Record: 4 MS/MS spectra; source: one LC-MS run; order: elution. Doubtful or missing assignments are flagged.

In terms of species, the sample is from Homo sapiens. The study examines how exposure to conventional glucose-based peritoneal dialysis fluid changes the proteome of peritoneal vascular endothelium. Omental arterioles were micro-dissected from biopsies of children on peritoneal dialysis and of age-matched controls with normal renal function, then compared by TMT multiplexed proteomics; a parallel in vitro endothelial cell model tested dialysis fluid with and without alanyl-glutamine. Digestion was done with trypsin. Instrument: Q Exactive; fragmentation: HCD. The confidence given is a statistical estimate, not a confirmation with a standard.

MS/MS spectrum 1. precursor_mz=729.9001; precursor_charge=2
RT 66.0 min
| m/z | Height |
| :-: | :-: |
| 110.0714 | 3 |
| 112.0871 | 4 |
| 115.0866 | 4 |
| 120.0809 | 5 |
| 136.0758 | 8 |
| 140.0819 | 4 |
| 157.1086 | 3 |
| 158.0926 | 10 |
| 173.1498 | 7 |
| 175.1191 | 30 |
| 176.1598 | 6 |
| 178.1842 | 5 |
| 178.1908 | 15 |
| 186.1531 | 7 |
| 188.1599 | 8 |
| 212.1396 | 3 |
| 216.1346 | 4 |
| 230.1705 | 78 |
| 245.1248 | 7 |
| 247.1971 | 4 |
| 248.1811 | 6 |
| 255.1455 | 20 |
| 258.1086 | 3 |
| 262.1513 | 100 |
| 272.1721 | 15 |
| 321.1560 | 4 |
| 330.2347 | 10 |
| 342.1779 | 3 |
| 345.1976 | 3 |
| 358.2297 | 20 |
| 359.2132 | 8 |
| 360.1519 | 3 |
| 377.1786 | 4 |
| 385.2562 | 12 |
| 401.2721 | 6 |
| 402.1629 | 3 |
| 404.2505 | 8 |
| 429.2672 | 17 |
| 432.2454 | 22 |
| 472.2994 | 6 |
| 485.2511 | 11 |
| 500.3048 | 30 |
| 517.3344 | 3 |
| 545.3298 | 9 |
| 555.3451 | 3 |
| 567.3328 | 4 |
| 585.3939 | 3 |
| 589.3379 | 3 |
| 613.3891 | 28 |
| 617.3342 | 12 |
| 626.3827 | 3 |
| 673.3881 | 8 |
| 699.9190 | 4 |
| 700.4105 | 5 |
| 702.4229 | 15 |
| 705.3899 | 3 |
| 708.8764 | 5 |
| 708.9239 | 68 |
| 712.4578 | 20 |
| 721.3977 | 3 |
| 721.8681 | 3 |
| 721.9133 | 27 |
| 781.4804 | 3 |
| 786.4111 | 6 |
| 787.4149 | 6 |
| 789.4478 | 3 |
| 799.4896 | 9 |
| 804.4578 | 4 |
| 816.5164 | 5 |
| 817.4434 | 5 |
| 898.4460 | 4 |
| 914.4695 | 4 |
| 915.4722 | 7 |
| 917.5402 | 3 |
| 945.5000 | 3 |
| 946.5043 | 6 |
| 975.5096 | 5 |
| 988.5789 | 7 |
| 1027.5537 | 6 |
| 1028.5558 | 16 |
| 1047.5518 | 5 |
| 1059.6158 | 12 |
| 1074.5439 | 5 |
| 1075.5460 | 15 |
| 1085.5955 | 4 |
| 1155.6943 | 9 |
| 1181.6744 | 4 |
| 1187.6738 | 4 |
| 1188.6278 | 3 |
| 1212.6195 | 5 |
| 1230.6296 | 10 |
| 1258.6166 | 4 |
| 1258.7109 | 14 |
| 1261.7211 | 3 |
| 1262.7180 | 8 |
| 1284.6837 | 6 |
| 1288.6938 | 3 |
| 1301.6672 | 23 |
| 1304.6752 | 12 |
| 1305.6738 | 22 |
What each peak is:
| m/z | ion |
|---|---|
| 175.1191 | y1 +R |
| 272.1721 | y2 +P |
| 385.2562 | y3 +L |
| 786.4111 | y7 |
| 914.4695 | y8 +Q |
| 1027.5537 | y9 +L |
| 432.2454 | b1 +(tmt)-W(ox) |
| 545.3298 | b2 +L |
| 673.3881 | b3 +Q |
| 817.4434 | b5 +GS |
| 945.5000 | b6 +Q |
| 1074.5439 | b7 +E |
| 1284.6837 | b9 +LP |
| 157.1086 | y1-H2O |
| 158.0926 | y1-NH3 |
| 255.1455 | y2-NH3 |
| 404.2505 | a1 |
| 517.3344 | a2 |
| 789.4478 | a5 |
| 112.0871 | imm. R-NH3 |
| 230.1705 | whole tag |
Possible identities:
* (tmt)-W(ox)LQGSQELPR (0.90)

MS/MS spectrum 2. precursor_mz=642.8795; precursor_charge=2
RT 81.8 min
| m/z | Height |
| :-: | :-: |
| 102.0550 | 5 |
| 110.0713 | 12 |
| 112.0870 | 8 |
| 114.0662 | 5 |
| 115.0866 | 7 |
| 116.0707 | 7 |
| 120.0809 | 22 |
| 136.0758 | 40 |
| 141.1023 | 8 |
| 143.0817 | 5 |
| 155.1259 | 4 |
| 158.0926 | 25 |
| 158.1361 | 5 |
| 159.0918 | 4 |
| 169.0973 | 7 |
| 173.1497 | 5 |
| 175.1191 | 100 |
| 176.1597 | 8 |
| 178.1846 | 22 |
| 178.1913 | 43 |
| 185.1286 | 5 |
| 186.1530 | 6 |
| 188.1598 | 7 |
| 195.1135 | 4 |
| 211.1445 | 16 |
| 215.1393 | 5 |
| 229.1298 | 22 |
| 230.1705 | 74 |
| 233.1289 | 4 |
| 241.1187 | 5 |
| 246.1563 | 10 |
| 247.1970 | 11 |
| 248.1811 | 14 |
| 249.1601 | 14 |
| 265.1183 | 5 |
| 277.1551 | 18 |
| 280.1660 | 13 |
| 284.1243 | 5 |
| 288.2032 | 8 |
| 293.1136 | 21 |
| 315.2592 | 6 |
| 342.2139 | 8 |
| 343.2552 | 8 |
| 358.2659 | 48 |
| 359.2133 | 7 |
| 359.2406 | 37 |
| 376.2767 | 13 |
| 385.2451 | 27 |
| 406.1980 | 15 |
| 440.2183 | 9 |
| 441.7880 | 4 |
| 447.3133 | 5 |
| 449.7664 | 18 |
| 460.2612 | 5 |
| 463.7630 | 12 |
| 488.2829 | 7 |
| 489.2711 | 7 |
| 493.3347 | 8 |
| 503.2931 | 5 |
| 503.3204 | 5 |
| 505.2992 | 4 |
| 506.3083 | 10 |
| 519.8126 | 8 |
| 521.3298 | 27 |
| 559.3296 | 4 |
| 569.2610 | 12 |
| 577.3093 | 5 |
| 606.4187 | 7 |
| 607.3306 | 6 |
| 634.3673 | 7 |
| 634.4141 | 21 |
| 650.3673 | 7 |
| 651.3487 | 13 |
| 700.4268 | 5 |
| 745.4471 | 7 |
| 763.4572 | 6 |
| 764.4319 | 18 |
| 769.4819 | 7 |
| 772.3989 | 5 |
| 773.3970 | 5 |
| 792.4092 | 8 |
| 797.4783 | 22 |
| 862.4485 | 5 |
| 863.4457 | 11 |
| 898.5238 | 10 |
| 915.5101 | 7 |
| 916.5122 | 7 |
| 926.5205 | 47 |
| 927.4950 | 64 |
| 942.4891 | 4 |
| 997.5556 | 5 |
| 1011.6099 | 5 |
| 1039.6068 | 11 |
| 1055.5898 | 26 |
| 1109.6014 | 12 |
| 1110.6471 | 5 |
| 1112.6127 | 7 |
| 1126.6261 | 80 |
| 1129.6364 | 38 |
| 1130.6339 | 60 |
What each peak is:
| m/z | ion |
|---|---|
| 175.1191 | y1 +R |
| 246.1563 | y2 +A |
| 359.2406 | y3 +I |
| 488.2829 | y4 +E |
| 651.3487 | y5 +Y |
| 764.4319 | y6 +L |
| 927.4950 | y7 +Y |
| 358.2659 | b1 +(tmt)-K |
| 521.3298 | b2 +Y |
| 634.4141 | b3 +L |
| 797.4783 | b4 +Y |
| 926.5205 | b5 +E |
| 463.7630 | b5^2 |
| 1039.6068 | b6 +I |
| 1110.6471 | b7 +A |
| 158.0926 | y1-NH3 |
| 229.1298 | y2-NH3 |
| 342.2139 | y3-NH3 |
| 503.3204 | b2-H2O |
| 493.3347 | a2 |
| 606.4187 | a3 |
| 769.4819 | a4 |
| 898.5238 | a5 |
| 1011.6099 | a6 |
| 634.3673 | precursor-NH3^2 |
| 406.1980 | internal-LYE |
| 440.2183 | internal-YLY |
| 569.2610 | internal-YLYE |
| 102.0550 | imm. E |
| 112.0870 | imm. R-NH3 |
| 136.0758 | imm. Y |
| 230.1705 | whole tag |
Possible identities:
* (tmt)-KYLYEIAR (0.55)
* K(tmt)YLYEIAR (0.35)
The site of the modification is ambiguous.

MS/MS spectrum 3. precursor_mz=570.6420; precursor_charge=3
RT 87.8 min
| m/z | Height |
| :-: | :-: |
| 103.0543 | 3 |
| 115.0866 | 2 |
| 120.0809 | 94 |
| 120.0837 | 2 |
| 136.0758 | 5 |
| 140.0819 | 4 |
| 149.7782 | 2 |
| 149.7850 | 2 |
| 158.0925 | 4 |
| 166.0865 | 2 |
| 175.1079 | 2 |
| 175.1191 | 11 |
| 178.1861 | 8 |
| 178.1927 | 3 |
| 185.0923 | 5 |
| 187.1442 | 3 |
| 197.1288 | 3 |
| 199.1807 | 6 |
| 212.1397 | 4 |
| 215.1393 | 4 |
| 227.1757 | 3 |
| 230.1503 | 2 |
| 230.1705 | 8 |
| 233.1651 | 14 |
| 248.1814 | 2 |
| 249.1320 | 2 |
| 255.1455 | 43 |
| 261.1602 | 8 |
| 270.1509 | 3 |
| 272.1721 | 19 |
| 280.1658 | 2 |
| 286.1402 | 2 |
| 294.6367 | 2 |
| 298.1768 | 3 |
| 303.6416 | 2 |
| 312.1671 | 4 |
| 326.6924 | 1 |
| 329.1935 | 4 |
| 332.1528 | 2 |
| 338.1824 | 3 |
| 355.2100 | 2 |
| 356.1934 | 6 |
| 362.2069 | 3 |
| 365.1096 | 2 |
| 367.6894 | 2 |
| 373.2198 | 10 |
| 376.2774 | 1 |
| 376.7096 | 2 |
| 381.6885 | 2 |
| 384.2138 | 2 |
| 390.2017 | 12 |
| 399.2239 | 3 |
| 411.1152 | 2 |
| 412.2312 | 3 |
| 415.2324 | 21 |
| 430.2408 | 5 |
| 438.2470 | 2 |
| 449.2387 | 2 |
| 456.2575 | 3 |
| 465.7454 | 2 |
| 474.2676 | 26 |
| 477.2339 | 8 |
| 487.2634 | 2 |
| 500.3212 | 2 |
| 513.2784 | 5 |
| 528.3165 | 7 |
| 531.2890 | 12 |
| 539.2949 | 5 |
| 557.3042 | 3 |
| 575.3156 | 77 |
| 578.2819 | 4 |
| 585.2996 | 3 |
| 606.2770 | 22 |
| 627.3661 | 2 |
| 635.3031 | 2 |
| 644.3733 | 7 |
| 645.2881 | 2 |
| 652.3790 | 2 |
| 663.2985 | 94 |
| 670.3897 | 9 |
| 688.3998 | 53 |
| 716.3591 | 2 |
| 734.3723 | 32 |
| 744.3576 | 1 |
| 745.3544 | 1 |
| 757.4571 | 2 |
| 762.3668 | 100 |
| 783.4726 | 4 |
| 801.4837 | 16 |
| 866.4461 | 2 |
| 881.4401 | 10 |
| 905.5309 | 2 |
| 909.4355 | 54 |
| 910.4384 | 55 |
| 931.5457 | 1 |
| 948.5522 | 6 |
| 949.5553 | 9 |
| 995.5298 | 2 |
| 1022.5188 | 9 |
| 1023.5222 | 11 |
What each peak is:
| m/z | ion |
|---|---|
| 175.1191 | y1 +R |
| 272.1721 | y2 +P |
| 373.2198 | y3 +T |
| 474.2676 | y4 +T |
| 575.3156 | y5 +T |
| 688.3998 | y6 +L |
| 801.4837 | y7 +L |
| 948.5522 | y8 +F |
| 390.2017 | b1 +(tmt)-C(cam) |
| 477.2339 | b2 +S |
| 606.2770 | b3 +E |
| 663.2985 | b4 +G |
| 762.3668 | b5 +V |
| 909.4355 | b6 +F |
| 1022.5188 | b7 +L |
| 158.0925 | y1-NH3 |
| 255.1455 | y2-NH3 |
| 355.2100 | y3-H2O |
| 356.1934 | y3-NH3 |
| 456.2575 | y4-H2O |
| 557.3042 | y5-H2O |
| 670.3897 | y6-H2O |
| 783.4726 | y7-H2O |
| 645.2881 | b4-H2O |
| 744.3576 | b5-H2O |
| 362.2069 | a1 |
| 449.2387 | a2 |
| 578.2819 | a3 |
| 635.3031 | a4 |
| 734.3723 | a5 |
| 881.4401 | a6 |
| 187.1442 | internal-LT-CO |
| 197.1288 | internal-LT-H2O |
| 199.1807 | internal-LL-CO |
| 215.1393 | internal-LT |
| 227.1757 | internal-LL |
| 233.1651 | internal-FL-CO |
| 261.1602 | internal-FL |
| 286.1402 | internal-EGV |
| 120.0809 | imm. F |
| 230.1705 | whole tag |
| 910.4384 | b6 M+1 |
| 1023.5222 | b7 M+1 |
Possible identities:
* (tmt)-C(cam)SEGVFLLTTTPR (0.99)

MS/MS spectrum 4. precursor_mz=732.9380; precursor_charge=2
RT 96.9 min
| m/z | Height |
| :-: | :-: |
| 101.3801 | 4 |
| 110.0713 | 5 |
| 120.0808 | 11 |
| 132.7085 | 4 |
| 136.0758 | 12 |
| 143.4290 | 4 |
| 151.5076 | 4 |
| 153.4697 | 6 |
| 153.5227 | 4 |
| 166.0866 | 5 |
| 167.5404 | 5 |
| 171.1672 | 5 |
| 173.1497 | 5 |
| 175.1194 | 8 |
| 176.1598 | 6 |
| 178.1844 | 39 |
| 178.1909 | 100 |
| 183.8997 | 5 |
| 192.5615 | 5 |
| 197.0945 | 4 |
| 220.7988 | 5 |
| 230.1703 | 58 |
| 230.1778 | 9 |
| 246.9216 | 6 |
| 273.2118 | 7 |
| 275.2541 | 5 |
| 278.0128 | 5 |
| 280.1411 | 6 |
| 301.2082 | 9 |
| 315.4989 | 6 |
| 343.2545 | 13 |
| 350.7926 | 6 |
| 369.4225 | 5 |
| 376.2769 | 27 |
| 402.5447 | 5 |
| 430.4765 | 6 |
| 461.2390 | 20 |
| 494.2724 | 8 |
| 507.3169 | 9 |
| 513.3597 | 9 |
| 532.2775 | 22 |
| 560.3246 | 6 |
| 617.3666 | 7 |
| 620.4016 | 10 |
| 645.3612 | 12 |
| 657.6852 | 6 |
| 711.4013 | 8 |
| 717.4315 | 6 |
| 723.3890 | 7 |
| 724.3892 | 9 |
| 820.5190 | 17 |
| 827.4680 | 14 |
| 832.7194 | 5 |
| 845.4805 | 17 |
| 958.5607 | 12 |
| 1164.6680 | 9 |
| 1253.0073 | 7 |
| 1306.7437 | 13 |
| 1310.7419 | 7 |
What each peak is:
| m/z | ion |
|---|---|
| 376.2769 | y1 +K(tmt) |
| 507.3169 | y2 +M |
| 620.4016 | y3 +L |
| 820.5190 | y5 +SI |
| 1164.6680 | y8 +C(cam)AI |
| 301.2082 | b1 +(tmt)-A |
| 461.2390 | b2 +C(cam) |
| 532.2775 | b3 +A |
| 645.3612 | b4 +I |
| 845.4805 | b6 +SI |
| 958.5607 | b7 +L |
| 827.4680 | b6-H2O |
| 273.2118 | a1 |
| 617.3666 | a4 |
| 230.1703 | whole tag |
Possible identities:
* (tmt)-AC(cam)AISILMK(tmt) (0.99)